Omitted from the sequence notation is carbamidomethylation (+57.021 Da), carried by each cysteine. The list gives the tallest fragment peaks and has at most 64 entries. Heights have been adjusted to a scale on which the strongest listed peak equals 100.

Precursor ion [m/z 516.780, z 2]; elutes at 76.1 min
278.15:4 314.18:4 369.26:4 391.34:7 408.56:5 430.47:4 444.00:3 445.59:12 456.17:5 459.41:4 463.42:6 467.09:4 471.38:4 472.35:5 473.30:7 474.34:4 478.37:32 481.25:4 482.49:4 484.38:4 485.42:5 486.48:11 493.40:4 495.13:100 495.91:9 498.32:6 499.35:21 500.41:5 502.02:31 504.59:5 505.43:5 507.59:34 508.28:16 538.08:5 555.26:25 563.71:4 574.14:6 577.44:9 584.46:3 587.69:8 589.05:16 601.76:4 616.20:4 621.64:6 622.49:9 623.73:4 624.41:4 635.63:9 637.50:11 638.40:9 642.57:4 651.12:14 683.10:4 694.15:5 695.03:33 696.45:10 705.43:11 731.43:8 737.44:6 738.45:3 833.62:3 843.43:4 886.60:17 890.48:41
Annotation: y2 = 278.15, y3 = 391.34, b4 = 456.17, y4 = 478.37, precursor-18^2 = 507.59, b5 = 555.26, y5 = 577.44, b6-18 = 624.41, y6 = 705.43, b7-18 = 737.44, y7 = 833.62, b8 = 886.60, y8 = 890.48
Top hit: (carb)-VGQQVSLMK
Estimated confidence: very likely
Mods: carbamylation on the N-terminus
Molecular formula: C43H77N13O14S
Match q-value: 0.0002
Source protein: Large ribosomal subunit assembly factor BipA (bipA, O07631)
Position in protein: 235-243
Protein's organism: Bacillus subtilis
Measured neutral mass: 1031.545 Da
Order not shown by the fragments: none

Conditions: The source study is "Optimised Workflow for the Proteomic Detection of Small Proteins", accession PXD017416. Sample origin: Bacillus subtilis subsp. subtilis str. 168. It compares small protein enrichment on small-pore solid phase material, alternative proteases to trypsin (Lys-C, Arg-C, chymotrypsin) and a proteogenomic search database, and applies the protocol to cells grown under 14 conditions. Experimental condition: strain: 168 trp+; material: cells; extract: Lys-C digest; method: LTQ Orbitrap Elite, CID. Protease used: trypsin. For these spectra the fragmentation method was CID. Fragment m/z values are accurate only to about 0.5.